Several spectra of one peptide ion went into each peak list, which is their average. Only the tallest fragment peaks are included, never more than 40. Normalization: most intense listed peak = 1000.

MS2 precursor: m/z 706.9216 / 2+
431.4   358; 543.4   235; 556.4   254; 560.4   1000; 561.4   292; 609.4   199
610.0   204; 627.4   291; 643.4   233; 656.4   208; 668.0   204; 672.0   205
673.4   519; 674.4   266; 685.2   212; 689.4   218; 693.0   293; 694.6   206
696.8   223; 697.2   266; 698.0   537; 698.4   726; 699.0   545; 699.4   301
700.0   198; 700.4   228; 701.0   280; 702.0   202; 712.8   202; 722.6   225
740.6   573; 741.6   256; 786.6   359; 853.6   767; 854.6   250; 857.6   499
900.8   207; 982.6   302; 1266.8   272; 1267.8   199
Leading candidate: ISELLAILENGLK (prob. 99%)
Modifications: none
Chemical formula: C64H113N15O20
Theoretical neutral mass: 1411.8286 Da
Share of listed intensity explained: 62%
Source protein: Glutathione S-transferase LANCL1 (lancl1, Q90ZL2)
Location: 42-54
Organism: Danio rerio
Residues the ladder does not order: I1-L5, N10-L12
Peak annotations:
431.4   358 <y4>; 543.4   235 <y5-NH3>; 556.4   254 <b5>; 560.4   1000 <y5>; 561.4   292 <y5 isotope>; 609.4   199 <b6-H2O>
610.0   204 <?>; 627.4   291 <b6>; 643.4   233 <?>; 656.4   208 <y6-NH3>; 668.0   204 <?>; 672.0   205 <?>
673.4   519 <y6>; 674.4   266 <y6 isotope>; 685.2   212 <?>; 689.4   218 <?>; 693.0   293 <?>; 694.6   206 <?>
696.8   223 <?>; 697.2   266 <?>; 698.0   537 <?>; 698.4   726 <prec-H2O²⁺>; 699.0   545 <?>; 699.4   301 <?>
700.0   198 <?>; 700.4   228 <?>; 701.0   280 <?>; 702.0   202 <?>; 712.8   202 <?>; 722.6   225 <b7-H2O>
740.6   573 <b7>; 741.6   256 <b7 isotope>; 786.6   359 <y7>; 853.6   767 <b8>; 854.6   250 <b8 isotope>; 857.6   499 <y8>
900.8   207 <?>; 982.6   302 <b9>; 1266.8   272 <b12>; 1267.8   199 <b12 isotope>

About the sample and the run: This one is from Danio rerio. The technique used to fragment the peptides was CID. Fragments were measured at unit resolution, so match them within 0.5 m/z.